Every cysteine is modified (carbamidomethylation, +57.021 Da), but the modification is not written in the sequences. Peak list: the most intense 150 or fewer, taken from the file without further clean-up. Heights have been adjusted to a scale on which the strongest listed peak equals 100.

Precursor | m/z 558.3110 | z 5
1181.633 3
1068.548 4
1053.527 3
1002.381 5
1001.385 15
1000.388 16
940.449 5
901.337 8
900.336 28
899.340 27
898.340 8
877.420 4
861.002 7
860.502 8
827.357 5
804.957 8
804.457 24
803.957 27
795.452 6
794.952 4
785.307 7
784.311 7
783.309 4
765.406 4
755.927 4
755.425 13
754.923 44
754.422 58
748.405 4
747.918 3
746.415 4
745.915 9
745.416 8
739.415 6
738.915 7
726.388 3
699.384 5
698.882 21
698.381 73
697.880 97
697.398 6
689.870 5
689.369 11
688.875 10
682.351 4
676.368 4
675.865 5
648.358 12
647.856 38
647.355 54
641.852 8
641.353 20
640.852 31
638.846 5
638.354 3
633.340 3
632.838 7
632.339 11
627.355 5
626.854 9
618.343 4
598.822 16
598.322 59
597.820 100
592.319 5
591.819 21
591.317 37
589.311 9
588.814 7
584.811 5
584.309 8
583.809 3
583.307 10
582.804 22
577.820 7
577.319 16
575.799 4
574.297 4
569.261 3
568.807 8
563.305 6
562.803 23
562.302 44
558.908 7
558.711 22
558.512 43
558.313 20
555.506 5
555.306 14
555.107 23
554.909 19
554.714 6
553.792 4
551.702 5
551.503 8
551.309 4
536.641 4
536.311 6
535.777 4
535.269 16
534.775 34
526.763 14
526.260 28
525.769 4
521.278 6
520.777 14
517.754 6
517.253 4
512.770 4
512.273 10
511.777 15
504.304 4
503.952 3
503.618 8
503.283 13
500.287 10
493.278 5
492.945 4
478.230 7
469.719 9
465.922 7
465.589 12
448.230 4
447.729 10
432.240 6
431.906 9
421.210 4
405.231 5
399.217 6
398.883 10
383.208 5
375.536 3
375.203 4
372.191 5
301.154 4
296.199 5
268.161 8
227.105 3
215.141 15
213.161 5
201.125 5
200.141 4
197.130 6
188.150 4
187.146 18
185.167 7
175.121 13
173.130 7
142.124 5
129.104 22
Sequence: KGDAKPEDNLLVLTVATKETEGFRR, probability 99%
Chemical formula: C121H203N35O40
Precursor error: +9.3 ppm
Source protein: Procollagen-lysine,2-oxoglutarate 5-dioxygenase 1 (PLOD1, Q02809)
Species: Homo sapiens
Neutral mass: 2786.519 Da
Order taken from the database: K1-D3, P6-E7, T20-E21, G22-R24
Identified fragments: 175.121: y1; 268.161: y4++; 765.406: y6; 383.208: y6++; 447.729: y7++; 511.777: y8++; 562.302: y9++; 375.203: y9+++; 597.820: y10++; 398.883: y10+++; 647.355: y11++; 431.906: y11+++; 697.880: y12++; 465.589: y12+++; 754.422: y13++; 503.283: y13+++; 803.957: y14++; 536.311: y14+++; 860.502: y15++; 301.154: b3; 372.191: b4; 500.287: b5; 726.388: b7; 421.210: b8++; 478.230: b9++; 1068.548: b10; 534.775: b10++; 1181.633: b11; 591.317: b11++; 640.852: b12++; 697.398: b13++; 747.918: b14++; 877.420: y7-NH3; 553.792: y9-NH3++; 588.814: y10-H2O++; 589.311: y10-NH3++; 638.354: y11-H2O++; 638.846: y11-NH3++; 689.369: y12-NH3++; 745.416: y13-H2O++; 745.915: y13-NH3++; 794.952: y14-H2O++; 469.719: b9-NH3++; 525.769: b10-H2O++; 526.260: b10-NH3++; 582.804: b11-NH3++; 632.339: b12-NH3++; 688.875: b13-NH3++; 738.915: b14-H2O++; 554.714: p-H2O^5; 554.909: p-NH3^5; 558.313: p^5; 173.130: internal TV-CO; 185.167: internal LV-CO; 187.146: internal LT-CO; 197.130: internal LT-H2O; 200.141: internal AK; 201.125: internal TV; 213.161: internal LV; 215.141: internal LT; 227.105: internal PE; 569.261: internal PEDNL; 682.351: internal PEDNLL; 188.150: internal LT-CO iso1; 375.536: y9+++ iso1; 399.217: y10+++ iso1; 432.240: y11+++ iso1; 448.230: y7++ iso1; 465.922: y12+++ iso1; 503.618: y13+++ iso1; 503.952: y13+++ iso2; 526.763: b10-NH3++ iso1; 536.641: y14+++ iso1; 555.107: p-NH3^5 iso1; 555.306: p-NH3^5 iso2; 555.506: p-NH3^5 iso3; 558.512: p^5 iso1; 558.711: p^5 iso2; 558.908: p^5 iso3; 562.803: y9++ iso1; 563.305: y9++ iso2; 583.307: b11-NH3++ iso1; 583.809: b11-NH3++ iso2; 591.819: b11++ iso1; 592.319: b11++ iso2; 598.322: y10++ iso1; 598.822: y10++ iso2; 632.838: b12-NH3++ iso1; 633.340: b12-NH3++ iso2; 641.353: b12++ iso1; 641.852: b12++ iso2; 647.856: y11++ iso1; 648.358: y11++ iso2; 689.870: y12-NH3++ iso1; 698.381: y12++ iso1; 698.882: y12++ iso2; 699.384: y12++ iso3; 739.415: b14-H2O++ iso1; 746.415: y13-NH3++ iso1; 754.923: y13++ iso1; 755.425: y13++ iso2; 755.927: y13++ iso3; 795.452: y14-H2O++ iso1; 804.457: y14++ iso1; 804.957: y14++ iso2; 861.002: y15++ iso1

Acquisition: The sample is from Homo sapiens. For these spectra the fragmentation method was HCD.